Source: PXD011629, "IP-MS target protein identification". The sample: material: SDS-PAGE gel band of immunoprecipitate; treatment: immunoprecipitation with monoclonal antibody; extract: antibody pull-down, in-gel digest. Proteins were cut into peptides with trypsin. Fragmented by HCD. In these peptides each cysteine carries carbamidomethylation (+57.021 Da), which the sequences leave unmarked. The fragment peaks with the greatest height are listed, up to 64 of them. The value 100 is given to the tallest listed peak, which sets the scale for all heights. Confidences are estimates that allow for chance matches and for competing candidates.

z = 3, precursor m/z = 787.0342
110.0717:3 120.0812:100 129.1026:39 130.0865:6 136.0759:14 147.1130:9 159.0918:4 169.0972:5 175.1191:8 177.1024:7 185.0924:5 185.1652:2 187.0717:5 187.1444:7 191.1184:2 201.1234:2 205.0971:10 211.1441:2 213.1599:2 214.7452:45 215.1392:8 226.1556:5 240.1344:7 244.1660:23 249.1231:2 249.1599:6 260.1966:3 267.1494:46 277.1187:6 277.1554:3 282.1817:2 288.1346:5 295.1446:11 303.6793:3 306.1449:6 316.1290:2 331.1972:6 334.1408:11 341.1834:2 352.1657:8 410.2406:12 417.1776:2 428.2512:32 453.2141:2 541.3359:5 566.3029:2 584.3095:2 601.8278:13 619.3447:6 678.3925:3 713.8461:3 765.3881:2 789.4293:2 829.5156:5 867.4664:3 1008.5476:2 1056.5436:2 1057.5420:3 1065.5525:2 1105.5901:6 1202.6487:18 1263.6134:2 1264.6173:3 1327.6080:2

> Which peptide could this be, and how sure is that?
FFGEFTGFVDM[Oxidation]CVQHIPSPK
Reliability: 0.99

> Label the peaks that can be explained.
mz,ion
120.08,imm F
267.15,a2
129.10,y1-H2O
428.25,y4
244.17,y2
410.24,y4-H2O
334.14,int FGE
295.14,b2
205.10,int FG
147.11,y1
352.17,b3
177.10,int FG-CO
306.14,int FTG
130.09,y1-NH3
331.20,y3
277.12,int EF
288.13,int FTG-H2O
541.34,y5
187.07,int GE
185.09,int PS
226.16,y2-H2O
1264.62,y11-CH4SO M+1
678.39,y6
713.85,y12++
110.07,imm H
1263.61,y11-CH4SO
1327.61,y11
1065.55,y9
249.12,int FT
789.43,y7-NH3
211.14,int IP
316.13,int FGE-H2O
453.21,int FTGF

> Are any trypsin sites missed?
The peptide contains none.

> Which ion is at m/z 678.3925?
m/z 678.3925 is identified as y6, representing the last 6 residues (HIPSPK), charge 1+.

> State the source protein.
116 kDa U5 small nuclear ribonucleoprotein component (EFTUD2, Q15029, Homo sapiens), residues 423 to 442.

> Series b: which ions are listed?
b2 and b3.